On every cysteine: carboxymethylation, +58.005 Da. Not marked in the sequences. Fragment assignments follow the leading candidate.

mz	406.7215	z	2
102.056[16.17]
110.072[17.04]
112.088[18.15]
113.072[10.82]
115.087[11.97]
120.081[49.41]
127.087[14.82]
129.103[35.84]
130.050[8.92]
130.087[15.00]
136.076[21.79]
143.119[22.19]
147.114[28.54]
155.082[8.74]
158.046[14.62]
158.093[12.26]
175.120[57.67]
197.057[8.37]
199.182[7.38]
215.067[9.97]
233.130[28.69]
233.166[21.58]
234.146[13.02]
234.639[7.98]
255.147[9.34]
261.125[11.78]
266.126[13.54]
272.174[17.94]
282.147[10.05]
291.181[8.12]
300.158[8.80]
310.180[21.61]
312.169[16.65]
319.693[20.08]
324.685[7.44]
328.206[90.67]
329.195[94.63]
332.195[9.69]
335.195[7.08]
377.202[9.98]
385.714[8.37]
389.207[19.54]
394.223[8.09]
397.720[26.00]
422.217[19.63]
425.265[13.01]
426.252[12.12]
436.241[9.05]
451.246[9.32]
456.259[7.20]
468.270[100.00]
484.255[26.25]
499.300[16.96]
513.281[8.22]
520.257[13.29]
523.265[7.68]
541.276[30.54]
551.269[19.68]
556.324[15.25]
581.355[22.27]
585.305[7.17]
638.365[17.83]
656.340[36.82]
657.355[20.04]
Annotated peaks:
175.120  y1 +R
272.174  y2 +P
329.195  y3 +G
328.206  y6++ +GLR
158.046  b1 +(fo)-E
215.067  b2 +G
484.255  b4 +LR
541.276  b5 +G
158.093  y1-NH3
255.147  y2-NH3
312.169  y3-NH3
468.270  y4-NH3
234.639  y4-NH3++
581.355  y5-NH3
291.181  y5-NH3++
319.693  y6-NH3++
197.057  b2-H2O
523.265  b5-H2O
130.050  a1
300.158  a3
456.259  a4
513.281  a5
397.720  precursor-H2O++
127.087  int(GP-CO)
155.082  int(GP)
102.056  Imm-E
112.088  Imm-R-NH3
Interpretation: (fo)-EGLRGPR [90%]
Modifications: formylation on the N-terminus; Formula: C33H57N13O11; Calculated monoisotopic mass: 811.4301 Da; Error: -2.0 ppm; Intensity explained: 52%; Organism: Sus scrofa; Measured neutral mass: 811.428 Da; Order not shown by the fragments: L3-R4

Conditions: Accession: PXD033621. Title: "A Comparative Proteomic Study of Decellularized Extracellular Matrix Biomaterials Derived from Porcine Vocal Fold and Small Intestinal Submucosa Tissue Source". The sample originates from Sus scrofa. Enzyme used for proteolysis: trypsin. The data come from Orbitrap Fusion.